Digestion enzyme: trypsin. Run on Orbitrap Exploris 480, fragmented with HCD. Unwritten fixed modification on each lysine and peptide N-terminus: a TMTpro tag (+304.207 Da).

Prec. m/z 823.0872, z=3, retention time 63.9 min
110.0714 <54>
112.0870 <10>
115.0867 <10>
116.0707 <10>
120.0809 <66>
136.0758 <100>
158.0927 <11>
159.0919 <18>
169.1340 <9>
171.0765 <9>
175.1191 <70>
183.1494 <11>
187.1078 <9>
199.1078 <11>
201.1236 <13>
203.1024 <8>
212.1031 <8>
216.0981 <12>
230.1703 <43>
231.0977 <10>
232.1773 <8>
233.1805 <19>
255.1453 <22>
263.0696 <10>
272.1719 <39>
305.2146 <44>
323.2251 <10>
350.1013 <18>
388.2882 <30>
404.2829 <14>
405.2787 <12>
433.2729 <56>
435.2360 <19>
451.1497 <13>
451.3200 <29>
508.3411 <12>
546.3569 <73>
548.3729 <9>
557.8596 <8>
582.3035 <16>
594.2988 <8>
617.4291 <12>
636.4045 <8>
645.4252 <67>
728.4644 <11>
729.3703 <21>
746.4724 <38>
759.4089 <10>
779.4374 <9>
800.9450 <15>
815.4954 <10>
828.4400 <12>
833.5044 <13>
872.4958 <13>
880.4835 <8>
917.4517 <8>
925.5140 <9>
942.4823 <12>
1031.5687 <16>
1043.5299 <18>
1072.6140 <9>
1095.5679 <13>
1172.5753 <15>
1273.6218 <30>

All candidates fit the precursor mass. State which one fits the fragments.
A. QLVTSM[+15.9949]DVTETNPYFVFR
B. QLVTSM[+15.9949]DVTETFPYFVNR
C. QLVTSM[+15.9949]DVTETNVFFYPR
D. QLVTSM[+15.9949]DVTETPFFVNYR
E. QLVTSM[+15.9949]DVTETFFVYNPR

C. b and y ions with a match: 12 for A, 11 for B, 16 for C, 11 for D and 12 for E.

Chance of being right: 99%
Identified fragments: 136.0758 immonium Y, 546.3569 b2, 175.1191 y1, 645.4252 b3, 120.0809 immonium F, 433.2729 b1, 305.2146 intact tag, 272.1719 y2, 746.4724 b4, 1273.6218 y10, 255.1453 y2-NH3, 729.3703 y5, 435.2360 y3, 350.1013 int(SM[+15.9949]D), 1043.5299 y8, 1031.5687 b7-CH4SO, 582.3035 y4, 1172.5753 y9, 451.1497 int(TSM[+15.9949]D), 201.1236 int(VT), 833.5044 b5, 1095.5679 b7, 405.2787 a1, 617.4291 a3, 828.4400 y6, 942.4823 y7, 216.0981 int(TN), 158.0927 y1-NH3, 728.4644 b4-H2O, 815.4954 b5-H2O, 263.0696 int(M[+15.9949]D), 112.0870 immonium R-NH3, 231.0977 int(TE), 203.1024 int(TE-CO)